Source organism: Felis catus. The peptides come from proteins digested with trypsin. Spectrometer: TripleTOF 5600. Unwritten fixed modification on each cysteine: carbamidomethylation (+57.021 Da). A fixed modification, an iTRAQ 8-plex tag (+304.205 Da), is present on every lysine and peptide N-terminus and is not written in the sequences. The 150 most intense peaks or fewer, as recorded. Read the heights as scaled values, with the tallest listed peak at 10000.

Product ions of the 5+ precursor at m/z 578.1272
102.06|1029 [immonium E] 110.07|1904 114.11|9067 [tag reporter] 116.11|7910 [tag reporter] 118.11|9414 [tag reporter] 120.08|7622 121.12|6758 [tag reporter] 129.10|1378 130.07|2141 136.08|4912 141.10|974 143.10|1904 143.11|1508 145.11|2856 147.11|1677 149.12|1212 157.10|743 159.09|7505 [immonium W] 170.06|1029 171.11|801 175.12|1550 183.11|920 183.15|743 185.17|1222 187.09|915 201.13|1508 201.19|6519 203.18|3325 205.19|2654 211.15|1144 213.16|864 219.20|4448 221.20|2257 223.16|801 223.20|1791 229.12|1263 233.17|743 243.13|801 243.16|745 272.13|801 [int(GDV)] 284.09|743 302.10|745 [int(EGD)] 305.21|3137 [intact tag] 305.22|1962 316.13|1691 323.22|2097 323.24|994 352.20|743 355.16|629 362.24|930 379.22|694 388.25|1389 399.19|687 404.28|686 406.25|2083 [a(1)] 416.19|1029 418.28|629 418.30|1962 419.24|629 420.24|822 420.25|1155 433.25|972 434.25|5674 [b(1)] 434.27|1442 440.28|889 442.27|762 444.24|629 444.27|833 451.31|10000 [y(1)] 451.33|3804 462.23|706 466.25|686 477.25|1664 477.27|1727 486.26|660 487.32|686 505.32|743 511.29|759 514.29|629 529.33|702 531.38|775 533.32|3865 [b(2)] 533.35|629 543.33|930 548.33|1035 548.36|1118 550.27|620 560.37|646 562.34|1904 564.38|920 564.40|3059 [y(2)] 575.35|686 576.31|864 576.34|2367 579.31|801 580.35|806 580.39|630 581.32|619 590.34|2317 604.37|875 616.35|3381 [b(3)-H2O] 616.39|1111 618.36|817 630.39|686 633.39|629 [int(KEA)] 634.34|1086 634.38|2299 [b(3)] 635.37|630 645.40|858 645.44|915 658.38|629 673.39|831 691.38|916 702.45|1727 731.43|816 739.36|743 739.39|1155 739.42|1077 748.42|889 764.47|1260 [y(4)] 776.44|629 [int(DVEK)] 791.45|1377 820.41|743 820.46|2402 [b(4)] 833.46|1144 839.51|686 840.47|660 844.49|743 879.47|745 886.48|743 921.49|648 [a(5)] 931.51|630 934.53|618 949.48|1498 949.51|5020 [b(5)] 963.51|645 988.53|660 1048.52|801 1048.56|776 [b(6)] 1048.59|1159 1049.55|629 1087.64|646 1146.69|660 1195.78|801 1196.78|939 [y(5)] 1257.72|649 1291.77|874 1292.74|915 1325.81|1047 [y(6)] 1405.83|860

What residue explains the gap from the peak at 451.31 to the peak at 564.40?
Gap of 113.09 observed, consistent with residue mass 113.08 for leucine or isoleucine (L/I).

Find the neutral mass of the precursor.
2885.600 Da, the result of (m/z minus 1.00728) times 5.

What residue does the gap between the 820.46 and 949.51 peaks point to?
Gap of 129.05 observed, consistent with residue mass 129.04 for glutamate (E).

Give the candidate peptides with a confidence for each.
  EVTWEVLEGDVEKEALK [very strong, 99%]